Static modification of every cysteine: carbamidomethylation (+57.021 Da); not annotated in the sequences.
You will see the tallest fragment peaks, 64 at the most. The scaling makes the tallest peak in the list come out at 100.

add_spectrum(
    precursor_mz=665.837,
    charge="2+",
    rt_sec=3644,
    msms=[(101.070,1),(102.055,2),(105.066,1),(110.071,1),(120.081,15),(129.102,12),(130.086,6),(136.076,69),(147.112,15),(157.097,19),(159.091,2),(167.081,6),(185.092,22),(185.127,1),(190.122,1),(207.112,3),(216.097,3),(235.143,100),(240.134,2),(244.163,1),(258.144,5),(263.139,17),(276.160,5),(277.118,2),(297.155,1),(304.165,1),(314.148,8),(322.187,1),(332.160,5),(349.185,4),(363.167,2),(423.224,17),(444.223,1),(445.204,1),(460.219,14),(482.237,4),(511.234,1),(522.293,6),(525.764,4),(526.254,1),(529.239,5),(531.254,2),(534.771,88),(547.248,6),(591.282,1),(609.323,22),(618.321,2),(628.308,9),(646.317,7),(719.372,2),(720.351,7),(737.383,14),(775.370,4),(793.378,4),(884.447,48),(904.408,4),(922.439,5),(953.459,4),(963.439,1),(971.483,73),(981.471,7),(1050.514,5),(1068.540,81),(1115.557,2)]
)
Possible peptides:
#1 YVPSFQSVFEK 99%
Explained intensity: 89%
From protein: Pentafunctional AROM polypeptide (SMACR_02366, A0A8S8ZL03)
Residues: 55-65
Species: Sordaria macrospora
Precursor neutral mass: 1329.659 Da
Residues the ladder does not order: Y1-V2, F9-E10
Assigned peaks:
y1: 147.11
y3: 423.22
y4: 522.29
y5: 609.32
y6: 737.38
y7: 884.45
y8: 971.48
y9: 1068.54
y9(2+): 534.77
b2: 263.14
y1-H2O: 129.10
y1-NH3: 130.09
y2-H2O: 258.14
y6-H2O: 719.37
y6-NH3: 720.35
y9-H2O(2+): 525.76
y9-NH3(2+): 526.25
a2: 235.14
int. PS-CO: 157.10
int. PS-H2O: 167.08
int. PS: 185.09
int. QS: 216.10
int. FE: 277.12
int. PSF-H2O: 314.15
int. PSF: 332.16
int. SFQ: 363.17
int. PSFQ: 460.22
int. PSFQS: 547.25
int. PSFQSV: 646.32
immonium Q: 101.07
immonium E: 102.06
immonium F: 120.08
immonium Y: 136.08

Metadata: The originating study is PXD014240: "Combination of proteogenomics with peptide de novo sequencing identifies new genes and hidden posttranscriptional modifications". Species: Sordaria macrospora. Proteogenomics study refining the genome annotation of the model fungus Sordaria macrospora by combining database searches, six-frame translation and de novo peptide sequencing. Wild-type mycelium was grown in different media (BMM, CM, SWG) and for different times (2 to 7 days) to cover developmental and physiological states, including detection of A-to-I RNA editing events. Conditions of this sample: strain: R19027 (wild type); genotype: wild type; genome: PRJNA391581; material: mycelium; time: 7 days; medium: BMM liquid medium; method: trypsin digestion, pH 8. Digestion protease: trypsin.